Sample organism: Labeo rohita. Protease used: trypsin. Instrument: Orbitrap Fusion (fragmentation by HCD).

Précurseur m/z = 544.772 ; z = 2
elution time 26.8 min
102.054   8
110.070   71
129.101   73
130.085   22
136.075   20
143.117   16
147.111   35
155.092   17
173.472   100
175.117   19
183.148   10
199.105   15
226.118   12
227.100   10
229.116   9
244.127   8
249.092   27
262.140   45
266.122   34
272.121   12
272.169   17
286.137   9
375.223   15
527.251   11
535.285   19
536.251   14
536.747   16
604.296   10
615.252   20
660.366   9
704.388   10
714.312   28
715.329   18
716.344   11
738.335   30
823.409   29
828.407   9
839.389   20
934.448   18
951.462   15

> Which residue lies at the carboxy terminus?
Lysine, written K.

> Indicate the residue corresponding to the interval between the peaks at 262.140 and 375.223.
The residue mass of leucine or isoleucine (L/I) is 113.084, which matches the gap of 113.083.

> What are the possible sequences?
HQYEGVIDK [99%]

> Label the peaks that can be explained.
102.054 immonium E; 110.070 immonium H; 129.101 y1-H2O; 130.085 y1-NH3; 136.075 immonium Y; 147.111 y1; 229.116 internal ID; 244.127 y2-H2O; 249.092 b2-NH3; 262.140 y2; 266.122 b2; 286.137 internal EGV; 375.223 y3; 536.251 p-NH3 2+; 536.747 p-NH3 2+ iso1; 615.252 b5; 660.366 y6; 714.312 b6; 823.409 y7; 934.448 y8-NH3; 951.462 y8

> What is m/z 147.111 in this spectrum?
The peak at m/z 147.111 comes from y1, that is, the last residue (K), charge 1+.

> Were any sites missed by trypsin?
None were missed.